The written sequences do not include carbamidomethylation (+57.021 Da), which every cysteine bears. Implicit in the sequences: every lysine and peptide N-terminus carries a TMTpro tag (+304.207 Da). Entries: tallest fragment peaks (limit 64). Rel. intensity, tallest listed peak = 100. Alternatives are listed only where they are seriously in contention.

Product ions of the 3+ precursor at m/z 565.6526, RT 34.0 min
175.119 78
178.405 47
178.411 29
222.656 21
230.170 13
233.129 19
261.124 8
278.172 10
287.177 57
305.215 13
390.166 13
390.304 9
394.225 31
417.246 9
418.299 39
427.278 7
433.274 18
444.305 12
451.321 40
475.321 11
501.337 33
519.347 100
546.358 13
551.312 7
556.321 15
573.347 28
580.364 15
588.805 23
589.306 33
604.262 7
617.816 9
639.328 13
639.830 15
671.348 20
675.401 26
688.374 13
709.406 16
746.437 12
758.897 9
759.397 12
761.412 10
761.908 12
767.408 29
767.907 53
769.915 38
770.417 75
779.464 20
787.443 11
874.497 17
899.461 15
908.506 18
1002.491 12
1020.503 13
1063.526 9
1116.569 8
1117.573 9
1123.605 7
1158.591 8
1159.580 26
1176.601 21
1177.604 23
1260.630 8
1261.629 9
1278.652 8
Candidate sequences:
1. LTPYEVDELRR | 0.99
PTMs: only the fixed ones | Chemical formula: C69[13C]7H124N18[15N]2O23 | Precursor error: +2.1 ppm | Explained intensity: 62% | Backbone bonds with an ion: 8 of 10 | Protein match: Probable ATP-dependent RNA helicase DDX17 (DDX17, Q92841) | Location: 144-154 | Order not fixed by the main ion series: P3-Y4, L9-R10
Fragment assignments: y1 = 175.119, y3(2+) = 222.656, PY-28 internal = 233.129, PY internal = 261.124, y4-18(2+) = 278.172, y4(2+) = 287.177, whole tag = 305.215, PYE internal = 390.166, a1 = 390.304, y6(2+) = 394.225, b1 = 418.299, y3-17 = 427.278, y3 = 444.305, b2-18 = 501.337, b2 = 519.347, y4-17 = 556.321, y4 = 573.347, y9(2+) = 588.805, y9(2+) 13C = 589.306, PYEVD internal = 604.262, y10(2+) = 639.328, y10(2+) 13C = 639.830, y5-17 = 671.348, y5 = 688.374, y6-17 = 770.417, b4 = 779.464, y6 = 787.443, y7-17 = 899.461, b5 = 908.506, y9-18 = 1158.591, y9-17 = 1159.580, y9 = 1176.601, y9 13C = 1177.604, y10-17 = 1260.630, y10-17 13C = 1261.629

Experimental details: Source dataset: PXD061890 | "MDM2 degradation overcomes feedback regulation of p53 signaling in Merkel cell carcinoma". The sample was sourced from Homo sapiens. The proteins had been digested by trypsin. Instrument = Orbitrap Fusion Lumos; fragmentation = HCD.